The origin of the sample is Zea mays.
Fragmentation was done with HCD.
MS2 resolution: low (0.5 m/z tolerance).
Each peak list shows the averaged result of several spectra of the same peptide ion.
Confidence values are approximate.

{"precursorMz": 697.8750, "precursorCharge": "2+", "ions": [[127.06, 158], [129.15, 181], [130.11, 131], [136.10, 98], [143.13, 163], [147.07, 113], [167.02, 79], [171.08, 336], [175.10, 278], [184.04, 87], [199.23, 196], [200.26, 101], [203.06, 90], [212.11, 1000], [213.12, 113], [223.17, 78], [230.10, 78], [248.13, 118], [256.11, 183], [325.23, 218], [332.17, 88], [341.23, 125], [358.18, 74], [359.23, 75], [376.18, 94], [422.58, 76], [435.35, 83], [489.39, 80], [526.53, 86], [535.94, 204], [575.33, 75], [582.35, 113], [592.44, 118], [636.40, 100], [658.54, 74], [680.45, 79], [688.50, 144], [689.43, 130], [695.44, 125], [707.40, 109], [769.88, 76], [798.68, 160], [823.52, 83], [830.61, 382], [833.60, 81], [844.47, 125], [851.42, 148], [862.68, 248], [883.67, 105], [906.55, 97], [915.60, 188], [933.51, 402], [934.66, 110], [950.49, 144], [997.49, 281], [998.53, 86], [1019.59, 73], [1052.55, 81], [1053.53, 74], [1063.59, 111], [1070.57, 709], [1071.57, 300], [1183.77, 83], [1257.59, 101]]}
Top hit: PNLPEHAFLQTK (prob. 0.99)
Elemental formula: C64H99N17O18; Theoretical neutral mass: 1393.7354 Da; Backbone bonds with an ion: 9 of 11
Peak identities: 212.11 (b(2)), 1070.57 (y(9)), 1071.57 (y(9) isotope), 325.23 (b(3)), 535.94 (y(9)^2+), 129.15 (y(1)-H2O), 844.47 (y(7)), 248.13 (y(2)), 592.44 (y(10)^2+), 147.07 (y(1)), 707.40 (y(6)), 636.40 (y(5)), 906.55 (b(8)), 376.18 (y(3)), 184.04 (a(2)), 1183.77 (y(10)), 1052.55 (y(9)-H2O), 489.39 (y(4)), 230.10 (y(2)-H2O), 359.23 (y(3)-NH3), 358.18 (y(3)-H2O), 1019.59 (b(9))